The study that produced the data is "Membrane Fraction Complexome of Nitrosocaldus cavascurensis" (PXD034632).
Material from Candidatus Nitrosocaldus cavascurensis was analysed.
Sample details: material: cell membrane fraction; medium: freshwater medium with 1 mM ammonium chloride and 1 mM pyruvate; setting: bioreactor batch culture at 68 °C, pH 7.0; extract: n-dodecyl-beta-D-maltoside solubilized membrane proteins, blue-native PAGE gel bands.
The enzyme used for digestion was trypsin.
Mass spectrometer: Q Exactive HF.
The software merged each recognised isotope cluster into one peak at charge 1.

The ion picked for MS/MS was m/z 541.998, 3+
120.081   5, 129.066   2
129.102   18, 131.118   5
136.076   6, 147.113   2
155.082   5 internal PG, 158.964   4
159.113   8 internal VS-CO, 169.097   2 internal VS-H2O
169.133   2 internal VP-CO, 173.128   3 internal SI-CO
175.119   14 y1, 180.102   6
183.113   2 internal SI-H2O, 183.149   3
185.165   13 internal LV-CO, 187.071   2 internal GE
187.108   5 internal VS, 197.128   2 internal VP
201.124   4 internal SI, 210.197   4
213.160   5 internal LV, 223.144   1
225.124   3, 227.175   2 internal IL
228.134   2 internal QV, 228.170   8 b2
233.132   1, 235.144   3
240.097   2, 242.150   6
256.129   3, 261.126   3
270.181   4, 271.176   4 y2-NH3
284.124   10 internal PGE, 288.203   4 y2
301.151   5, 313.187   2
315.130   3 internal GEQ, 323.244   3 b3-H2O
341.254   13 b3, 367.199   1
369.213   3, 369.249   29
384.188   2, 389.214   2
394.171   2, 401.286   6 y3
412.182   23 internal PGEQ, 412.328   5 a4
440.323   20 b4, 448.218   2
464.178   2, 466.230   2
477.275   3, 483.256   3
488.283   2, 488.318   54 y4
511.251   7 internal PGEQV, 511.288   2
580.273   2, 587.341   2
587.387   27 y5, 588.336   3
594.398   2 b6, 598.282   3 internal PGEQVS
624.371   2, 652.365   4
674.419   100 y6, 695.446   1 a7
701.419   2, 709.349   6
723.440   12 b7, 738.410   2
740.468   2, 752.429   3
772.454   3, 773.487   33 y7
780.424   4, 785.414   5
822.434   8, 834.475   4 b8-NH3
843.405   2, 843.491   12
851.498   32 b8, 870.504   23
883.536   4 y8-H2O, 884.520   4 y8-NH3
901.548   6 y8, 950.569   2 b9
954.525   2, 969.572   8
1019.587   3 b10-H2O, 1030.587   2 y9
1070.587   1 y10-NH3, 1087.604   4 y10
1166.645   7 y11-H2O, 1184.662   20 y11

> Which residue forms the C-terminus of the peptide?
It is arginine (R).

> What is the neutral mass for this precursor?
The calculation (m/z − 1.00728) × 3 returns 1622.972 Da.

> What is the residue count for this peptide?
Length: 15 residues.

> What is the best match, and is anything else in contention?
VKLVPGEQVSVSILR
Estimated confidence: confident
Next best: nothing close

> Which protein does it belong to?
Putative peptidase M50 (NCAV_0031, A0A2K5ANL1), residues 265 to 279.

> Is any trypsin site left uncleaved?
The missed-cleavage count is 1, with no cut after K2.

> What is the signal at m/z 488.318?
At m/z 488.318: y4, corresponding to the last 4 residues (SILR), charge 1+.